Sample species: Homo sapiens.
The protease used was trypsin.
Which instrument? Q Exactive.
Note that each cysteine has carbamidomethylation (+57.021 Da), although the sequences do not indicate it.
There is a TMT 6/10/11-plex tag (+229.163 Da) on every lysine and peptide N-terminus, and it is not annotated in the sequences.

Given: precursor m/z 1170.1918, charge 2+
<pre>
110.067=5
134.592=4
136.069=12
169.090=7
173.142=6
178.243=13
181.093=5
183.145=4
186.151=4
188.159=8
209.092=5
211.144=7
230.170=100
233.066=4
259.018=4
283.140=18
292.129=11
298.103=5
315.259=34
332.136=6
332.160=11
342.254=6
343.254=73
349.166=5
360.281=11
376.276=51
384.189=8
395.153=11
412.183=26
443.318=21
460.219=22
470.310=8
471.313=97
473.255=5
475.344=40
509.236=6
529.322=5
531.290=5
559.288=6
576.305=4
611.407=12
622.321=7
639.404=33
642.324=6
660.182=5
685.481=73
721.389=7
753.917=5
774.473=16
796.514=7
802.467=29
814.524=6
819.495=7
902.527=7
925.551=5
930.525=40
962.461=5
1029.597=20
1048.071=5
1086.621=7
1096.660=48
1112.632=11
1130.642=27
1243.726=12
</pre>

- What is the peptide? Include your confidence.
  LQPAYQVTLPGQEPIVK
Confidence in the match: 0.99
Alternative assignments: -

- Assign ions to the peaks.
  376.276 = y1 +K; 475.344 = y2 +V; 685.481 = y4 +PI; 814.524 = y5 +E; 1096.660 = y8 +PGQ; 343.254 = b1 +L; 471.313 = b2 +Q; 639.404 = b4 +PA; 802.467 = b5 +Y; 930.525 = b6 +Q; 1029.597 = b7 +V; 1130.642 = b8 +T; 1243.726 = b9 +L; 796.514 = y5-H2O; 925.551 = y6-NH3; 1112.632 = b8-H2O; 315.259 = a1; 443.318 = a2; 611.407 = a4; 774.473 = a5; 902.527 = a6; 211.144 = internal-LP; 283.140 = internal-PGQ; 292.129 = internal-YQ; 332.160 = internal-PAY; 412.183 = internal-PGQE; 460.219 = internal-QPAY; 509.236 = internal-PGQEP; 559.288 = internal-PAYQV; 622.321 = internal-PGQEPI; 230.170 = tag ion